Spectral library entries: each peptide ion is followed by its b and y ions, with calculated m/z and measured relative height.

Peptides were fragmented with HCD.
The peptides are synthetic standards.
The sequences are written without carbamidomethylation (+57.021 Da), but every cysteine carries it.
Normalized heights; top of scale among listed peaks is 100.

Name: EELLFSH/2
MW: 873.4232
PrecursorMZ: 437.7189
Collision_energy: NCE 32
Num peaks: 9
156.077 100 y1
243.109 79 y2
252.134 2 y4(2+)
259.092 15 b2
308.676 1 y5(2+)
390.177 62 y3
485.261 4 b4
503.261 34 y4
616.345 14 y5

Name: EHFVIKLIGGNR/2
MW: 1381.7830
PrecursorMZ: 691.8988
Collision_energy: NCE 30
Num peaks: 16
175.119 17 y1
267.109 100 b2
403.205 39 y4
414.177 91 b3
513.246 40 b4
516.289 34 y5
558.848 33 y10(2+)
626.330 19 b5
627.378 46 y11(2+)
629.373 57 y6
757.468 89 y7
867.509 4 b7
870.552 97 y8
969.620 79 y9
980.593 4 b8
1116.689 92 y10

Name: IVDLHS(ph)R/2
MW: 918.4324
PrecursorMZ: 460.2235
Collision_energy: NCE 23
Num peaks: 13
175.119 5 y1
213.160 51 b2
296.634 2 y4(2+)
328.187 23 b3
342.117 6 y2
354.147 26 y5(2+)
403.681 37 y6(2+)
441.271 4 b4
479.176 10 y3
578.330 3 b5
592.260 13 y4
707.287 100 y5
806.356 16 y6

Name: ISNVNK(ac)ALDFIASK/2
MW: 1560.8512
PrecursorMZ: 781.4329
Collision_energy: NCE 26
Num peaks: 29
147.113 5 y1
201.123 7 b2
234.145 21 y2
305.182 37 y3
315.166 30 b3
414.235 19 b4
418.266 11 y4
528.278 11 b5
565.334 16 y5
574.819 11 y10(2+)
624.353 6 y11(2+)
629.346 3 b11(2+)
680.361 33 y6
681.375 33 y12(2+)
698.383 15 b6
724.891 15 y13(2+)
769.420 9 b7
793.445 37 y7
864.483 76 y8
882.504 5 b8
997.531 5 b9
1034.588 32 y9
1144.600 6 b10
1148.631 100 y10
1247.699 18 y11
1257.684 5 b11
1328.721 2 b12
1361.742 8 y12
1448.774 5 y13

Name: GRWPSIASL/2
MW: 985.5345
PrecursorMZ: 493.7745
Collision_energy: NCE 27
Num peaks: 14
132.102 57 y1
214.130 3 b2
219.134 78 y2
290.171 9 y3
349.193 5 b6(2+)
384.711 13 b7(2+)
400.209 4 b3
428.227 21 b8(2+)
584.294 13 b5
587.340 3 y6
697.378 49 b6
768.415 100 b7
773.419 1 y7
855.447 51 b8

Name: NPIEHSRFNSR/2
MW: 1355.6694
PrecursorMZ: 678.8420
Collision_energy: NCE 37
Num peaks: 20
175.119 100 y1
212.103 22 b2
262.151 11 y2
325.187 35 b3
340.185 11 y5(2+)
376.194 5 y3
452.231 57 y7(2+)
454.230 11 b4
491.249 5 b8(2+)
516.752 5 y8(2+)
523.262 22 y4
573.294 5 y9(2+)
591.289 8 b5
591.786 14 b10(2+)
621.821 32 y10(2+)
678.321 89 b6
903.454 8 y7
1032.497 8 y8
1095.533 5 b9
1182.565 8 b10

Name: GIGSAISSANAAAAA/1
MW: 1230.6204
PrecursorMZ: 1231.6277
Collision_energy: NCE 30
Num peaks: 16
161.092 3 y2
171.113 4 b2
228.134 3 b3
315.166 8 b4
386.203 37 b5
488.246 4 y6
499.287 24 b6
586.320 25 b7
673.352 18 b8
733.348 8 y9
744.389 18 b9
858.432 40 b10
929.469 100 b11
1000.506 34 b12
1071.543 27 b13
1142.580 15 b14

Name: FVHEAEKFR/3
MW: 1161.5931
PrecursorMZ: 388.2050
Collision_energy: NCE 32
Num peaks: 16
175.119 24 y1
225.645 2 y3(2+)
247.144 2 b2
322.187 31 y2
325.685 3 y5(2+)
384.203 8 b3
390.206 3 y6(2+)
450.282 24 y3
458.735 100 y7(2+)
508.270 9 y8(2+)
513.246 4 b4
579.325 12 y4
584.283 2 b5
650.362 58 y5
779.405 72 y6
916.464 1 y7

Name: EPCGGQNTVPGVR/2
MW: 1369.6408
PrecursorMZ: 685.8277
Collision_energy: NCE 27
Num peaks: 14
175.119 5 y1
331.209 3 y3
387.133 1 b3
428.262 100 y4
527.330 9 y5
572.780 5 y11(2+)
621.306 7 y12(2+)
628.378 8 y6
742.421 14 y7
870.479 4 y8
927.501 4 y9
943.394 3 b9
984.522 9 y10
1144.553 3 y11

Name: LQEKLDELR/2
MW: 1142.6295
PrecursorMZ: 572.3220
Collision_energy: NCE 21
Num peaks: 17
175.119 16 y1
242.150 70 b2
288.203 100 y2
371.193 29 b3
387.229 2 y6(2+)
417.246 29 y3
451.751 29 y7(2+)
499.287 7 b4
515.780 33 y8(2+)
532.273 27 y4
612.372 13 b5
645.357 37 y5
727.398 27 b6
773.452 35 y6
856.441 72 b7
902.494 94 y7
969.525 8 b8

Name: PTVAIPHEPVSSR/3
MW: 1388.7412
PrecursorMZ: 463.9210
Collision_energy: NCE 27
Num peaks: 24
175.119 2 y1
199.108 20 b2
273.156 14 y5(2+)
298.176 4 b3
349.183 6 y3
358.708 31 b7(2+)
369.213 9 b4
406.206 11 y7(2+)
423.229 31 b8(2+)
448.251 3 y4
454.733 100 y8(2+)
482.297 10 b5
511.275 9 y9(2+)
545.304 91 y5
546.793 17 y10(2+)
579.350 10 b6
596.328 29 y11(2+)
646.852 32 y12(2+)
674.347 26 y6
716.409 2 b7
811.406 6 y7
845.452 2 b8
908.458 48 y8
1092.580 2 y10

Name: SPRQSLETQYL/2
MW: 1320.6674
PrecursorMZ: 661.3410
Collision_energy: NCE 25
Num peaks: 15
132.102 8 y1
295.165 57 y2
399.709 9 b7(2+)
423.224 6 y3
450.233 9 b8(2+)
514.262 48 b9(2+)
524.271 6 y4
556.284 4 b5
595.794 52 b10(2+)
653.314 5 y5
669.368 20 b6
798.410 43 b7
899.458 19 b8
1027.517 100 b9
1190.580 6 b10

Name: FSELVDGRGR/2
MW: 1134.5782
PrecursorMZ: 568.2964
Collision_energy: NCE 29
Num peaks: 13
232.140 9 y2
235.108 10 b2
280.649 9 y5(2+)
330.183 7 y6(2+)
364.150 35 b3
386.725 44 y7(2+)
445.263 100 y4
451.246 28 y8(2+)
477.234 23 b4
494.762 41 y9(2+)
560.290 29 y5
576.303 9 b5
691.330 29 b6

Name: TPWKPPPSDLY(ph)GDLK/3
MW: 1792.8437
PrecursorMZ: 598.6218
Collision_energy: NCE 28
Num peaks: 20
147.113 23 y1
199.108 21 b2
260.197 56 y2
305.671 7 b5(2+)
354.197 31 b6(2+)
385.187 7 b3
503.753 7 b9(2+)
513.282 8 b4
592.765 15 y10(2+)
641.292 100 y11(2+)
675.275 23 y5
705.339 20 y12(2+)
767.834 8 b13(2+)
788.359 15 y6
798.379 34 y13(2+)
846.905 11 y14(2+)
903.386 8 y7
990.418 23 y8
1087.471 18 y9
1281.576 38 y11